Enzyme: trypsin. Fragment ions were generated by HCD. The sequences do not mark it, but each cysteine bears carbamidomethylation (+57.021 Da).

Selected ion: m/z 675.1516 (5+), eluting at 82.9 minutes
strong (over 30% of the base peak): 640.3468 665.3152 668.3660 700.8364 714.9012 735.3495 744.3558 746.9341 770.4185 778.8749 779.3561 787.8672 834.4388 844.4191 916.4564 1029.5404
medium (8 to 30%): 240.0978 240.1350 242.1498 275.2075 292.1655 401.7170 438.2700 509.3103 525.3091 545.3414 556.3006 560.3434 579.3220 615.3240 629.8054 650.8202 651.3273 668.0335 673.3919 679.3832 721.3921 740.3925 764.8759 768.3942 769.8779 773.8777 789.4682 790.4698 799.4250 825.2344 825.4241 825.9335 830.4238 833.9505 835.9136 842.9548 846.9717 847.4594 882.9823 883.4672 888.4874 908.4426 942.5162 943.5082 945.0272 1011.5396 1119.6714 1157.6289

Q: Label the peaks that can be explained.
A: 242.1498 -> internal LQ | 275.2075 -> y2 | 292.1655 -> internal YK | 438.2700 -> y3 | 509.3103 -> y4 | 579.3220 -> y9++ | 629.8054 -> b11++ | 640.3468 -> y5 | 665.3152 -> b12++ | 679.3832 -> y11++ | 700.8364 -> b13++ | 714.9012 -> y12++ | 735.3495 -> b14-H2O++ | 744.3558 -> b14++ | 770.4185 -> y13-NH3++ | 778.8749 -> b15-H2O++ | 779.3561 -> b15-NH3++ | 787.8672 -> b15++ | 833.9505 -> y14-H2O++ | 834.4388 -> y14-NH3++ | 835.9136 -> b16-NH3++ | 842.9548 -> y14++ | 844.4191 -> b16++ | 908.4426 -> b17++ | 916.4564 -> y7 | 1011.5396 -> y8-H2O | 1029.5404 -> y8 | 1157.6289 -> y9

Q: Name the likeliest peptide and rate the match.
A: KDSETGENIRQAASSLQQASLKLFEMAYKK
Estimated probability: 99%

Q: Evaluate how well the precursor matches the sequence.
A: That is an error of +0.7 ppm, since the calculated m/z is 675.1511.

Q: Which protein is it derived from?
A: Stress-70 protein, mitochondrial (HSPA9, P38646), residues 625 to 654.